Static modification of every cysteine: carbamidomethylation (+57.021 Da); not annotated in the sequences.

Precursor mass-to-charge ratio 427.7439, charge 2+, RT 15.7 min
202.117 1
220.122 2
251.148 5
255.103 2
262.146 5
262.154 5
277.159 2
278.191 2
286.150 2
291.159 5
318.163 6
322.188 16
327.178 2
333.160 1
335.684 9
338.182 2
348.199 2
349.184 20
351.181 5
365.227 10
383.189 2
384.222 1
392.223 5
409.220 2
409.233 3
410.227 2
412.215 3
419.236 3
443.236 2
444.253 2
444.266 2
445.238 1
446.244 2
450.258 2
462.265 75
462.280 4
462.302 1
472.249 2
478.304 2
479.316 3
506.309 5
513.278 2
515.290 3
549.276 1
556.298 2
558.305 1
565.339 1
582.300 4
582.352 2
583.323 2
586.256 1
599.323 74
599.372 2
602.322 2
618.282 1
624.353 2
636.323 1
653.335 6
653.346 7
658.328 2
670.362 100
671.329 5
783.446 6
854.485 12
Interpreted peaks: y2 262.154, y3 349.184, y4 462.265, y5 599.323, y6 670.362, y6++ 335.684, y7 783.446, y7++ 392.223, b5 506.309, y4-H2O 444.253, y4-NH3 445.238, y5-NH3 582.300, y5-H2O++ 291.159, y6-NH3 653.335, precursor-NH3++ 419.236, precursor 854.485, internal HL 251.148, internal IAH 322.188, internal HLS 338.182, internal AHLS 409.220
Peptide matches:
  AIAHLSSR	99%
PTMs: none
Elemental formula: C36H63N13O11
Monoisotopic mass: 853.4770 Da
Precursor error: -4.4 ppm
Cleavages seen: 6 of 7
Stretches of unproven order: S7-R8

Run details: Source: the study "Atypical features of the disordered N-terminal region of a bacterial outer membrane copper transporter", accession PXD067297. The sample was prepared from Caulobacter vibrioides NA1000. Recorded for this sample: strain: NA1000; medium: PYE. Proteolysis was carried out with trypsin. The spectra were recorded on timsTOF Pro.